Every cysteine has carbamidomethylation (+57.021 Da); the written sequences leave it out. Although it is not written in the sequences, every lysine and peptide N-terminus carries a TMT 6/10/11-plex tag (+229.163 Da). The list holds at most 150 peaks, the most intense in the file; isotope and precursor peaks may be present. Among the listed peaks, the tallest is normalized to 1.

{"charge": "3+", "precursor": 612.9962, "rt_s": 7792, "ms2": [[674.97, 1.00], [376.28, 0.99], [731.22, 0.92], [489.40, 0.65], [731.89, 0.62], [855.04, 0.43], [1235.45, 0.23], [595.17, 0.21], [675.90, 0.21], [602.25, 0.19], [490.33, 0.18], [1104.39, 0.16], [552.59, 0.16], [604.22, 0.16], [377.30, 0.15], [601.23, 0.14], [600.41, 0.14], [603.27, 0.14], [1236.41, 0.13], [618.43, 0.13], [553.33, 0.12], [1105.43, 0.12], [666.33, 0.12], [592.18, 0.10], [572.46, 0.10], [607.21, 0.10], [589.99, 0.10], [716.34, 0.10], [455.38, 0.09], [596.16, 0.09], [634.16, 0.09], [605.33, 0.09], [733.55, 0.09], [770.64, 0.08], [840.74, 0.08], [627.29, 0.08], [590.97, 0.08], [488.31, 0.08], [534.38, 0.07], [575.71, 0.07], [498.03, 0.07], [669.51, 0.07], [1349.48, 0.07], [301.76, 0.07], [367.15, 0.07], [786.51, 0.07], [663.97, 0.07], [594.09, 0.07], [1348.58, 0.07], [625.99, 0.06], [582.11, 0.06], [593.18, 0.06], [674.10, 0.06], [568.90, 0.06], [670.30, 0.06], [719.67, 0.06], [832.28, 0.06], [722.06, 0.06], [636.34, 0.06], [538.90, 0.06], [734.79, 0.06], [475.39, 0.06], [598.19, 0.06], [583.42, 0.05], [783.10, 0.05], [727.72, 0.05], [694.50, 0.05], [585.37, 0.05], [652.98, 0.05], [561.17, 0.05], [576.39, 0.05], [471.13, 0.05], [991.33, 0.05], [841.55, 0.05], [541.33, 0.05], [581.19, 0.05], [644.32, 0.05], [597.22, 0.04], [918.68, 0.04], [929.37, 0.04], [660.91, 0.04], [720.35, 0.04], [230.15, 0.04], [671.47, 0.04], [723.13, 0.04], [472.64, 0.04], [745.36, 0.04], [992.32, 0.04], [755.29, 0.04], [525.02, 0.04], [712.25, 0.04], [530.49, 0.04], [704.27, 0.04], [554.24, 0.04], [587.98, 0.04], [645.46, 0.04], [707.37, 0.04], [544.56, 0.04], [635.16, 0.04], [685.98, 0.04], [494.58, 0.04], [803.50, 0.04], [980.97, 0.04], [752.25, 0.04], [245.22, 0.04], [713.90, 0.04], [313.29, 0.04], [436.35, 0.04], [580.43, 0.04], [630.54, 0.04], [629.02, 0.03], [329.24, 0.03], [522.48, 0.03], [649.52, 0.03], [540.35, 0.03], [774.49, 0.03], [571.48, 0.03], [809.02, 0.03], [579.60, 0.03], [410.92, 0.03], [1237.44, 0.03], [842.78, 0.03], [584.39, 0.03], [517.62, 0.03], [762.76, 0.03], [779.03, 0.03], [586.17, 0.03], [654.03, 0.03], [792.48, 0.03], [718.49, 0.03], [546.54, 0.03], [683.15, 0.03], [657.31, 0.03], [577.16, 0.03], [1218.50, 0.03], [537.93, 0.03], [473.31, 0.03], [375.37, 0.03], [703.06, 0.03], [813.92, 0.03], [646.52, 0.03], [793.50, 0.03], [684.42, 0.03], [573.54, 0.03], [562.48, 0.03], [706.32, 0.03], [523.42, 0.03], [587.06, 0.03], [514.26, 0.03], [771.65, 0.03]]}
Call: M(+15.99)NLEEELDELK
ID confidence: 99%
Precursor mass error: +4.1 ppm; Cleavages seen: 4 of 10; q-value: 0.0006; From protein: Centlein (CNTLN, Q9NXG0); Location: 630-640
Peak annotations: 376.28: y1; 489.40: y2; 618.43: y3; 604.22: b3; 1348.58: b9; 674.97: b9 2+; 600.41: y3-H2O; 552.59: b7 2+ or y7 2+; 601.23: b8-H2O 2+ or y3-NH3; 716.34: b4-NH3 or y4-NH3; 731.22: y10 2+ or b10 2+; 733.55: y4 or b4; 1104.39: b7 or y7; 607.21: p-H2O 3+; 490.33: y2 iso1; 1349.48: b9 iso1

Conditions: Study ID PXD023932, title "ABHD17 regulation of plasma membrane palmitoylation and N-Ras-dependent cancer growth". The sample material stems from Homo sapiens. Sample details: strain: OCI-AML3; material: cells. Digested with trypsin. Fragmented using CID. Fragments were measured at unit resolution, so match them within 0.5 m/z.